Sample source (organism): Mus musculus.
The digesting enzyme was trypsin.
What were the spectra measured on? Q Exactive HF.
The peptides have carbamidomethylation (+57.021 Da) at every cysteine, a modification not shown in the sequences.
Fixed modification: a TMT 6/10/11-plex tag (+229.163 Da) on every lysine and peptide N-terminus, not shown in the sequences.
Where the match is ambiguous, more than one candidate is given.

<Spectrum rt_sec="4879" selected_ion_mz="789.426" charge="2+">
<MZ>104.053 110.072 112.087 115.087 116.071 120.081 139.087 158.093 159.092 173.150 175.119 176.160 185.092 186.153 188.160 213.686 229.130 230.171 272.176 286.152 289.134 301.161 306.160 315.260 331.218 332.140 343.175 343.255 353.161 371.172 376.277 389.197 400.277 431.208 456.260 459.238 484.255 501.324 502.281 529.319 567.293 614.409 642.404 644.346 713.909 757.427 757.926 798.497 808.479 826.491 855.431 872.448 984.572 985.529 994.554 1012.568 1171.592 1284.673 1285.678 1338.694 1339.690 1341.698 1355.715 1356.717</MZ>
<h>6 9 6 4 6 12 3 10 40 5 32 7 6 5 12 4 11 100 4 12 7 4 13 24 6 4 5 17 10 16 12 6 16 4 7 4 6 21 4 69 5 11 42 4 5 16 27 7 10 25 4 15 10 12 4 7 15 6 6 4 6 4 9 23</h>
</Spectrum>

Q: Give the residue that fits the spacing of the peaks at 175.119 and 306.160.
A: Gap 131.041: methionine (M), residue mass 131.040.

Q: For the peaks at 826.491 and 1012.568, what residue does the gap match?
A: Difference 186.077, in line with tryptophan (W) (residue mass 186.079).

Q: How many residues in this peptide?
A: 11 residues in total.

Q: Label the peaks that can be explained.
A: y1 +R (175.119); y2 +M (306.160); b1 +L (343.255); b2 +G (400.277); b3 +E (529.319); b4 +L (642.404); b6 +PS (826.491); b7 +W (1012.568); y1-NH3 (158.093); y2-NH3 (289.134); y3-CH4SO (389.197); y4-CH4SO (502.281); y7-CH4SO (872.448); y8-CH4SO (985.529); y10-CH4SO (1171.592); b6-H2O (808.479); b7-H2O (994.554); a1 (315.260); a3 (501.324); a4 (614.409); a6 (798.497); a7 (984.572); prec-CH4SO^2 (757.427); PS internal (185.092); PSW-H2O internal (353.161); PSW internal (371.172); LPSW internal (484.255); imm(M) (104.053); imm(R-NH3) (112.087); imm(W) (159.092); cleaved tag (230.171); prec-CH4SO^2 iso1 (757.926)

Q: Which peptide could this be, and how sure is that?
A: LGELPSWIM[Oxidation]MR
Chance of being right: 99%

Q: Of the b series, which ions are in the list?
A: b1, b2, b3, b4, b6 and b7.

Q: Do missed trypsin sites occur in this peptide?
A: Missed cleavages: none.

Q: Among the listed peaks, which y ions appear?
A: y1 and y2.

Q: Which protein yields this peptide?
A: ATP synthase F(0) complex subunit f, mitochondrial (Atp5mf, P56135), residues 17 to 27.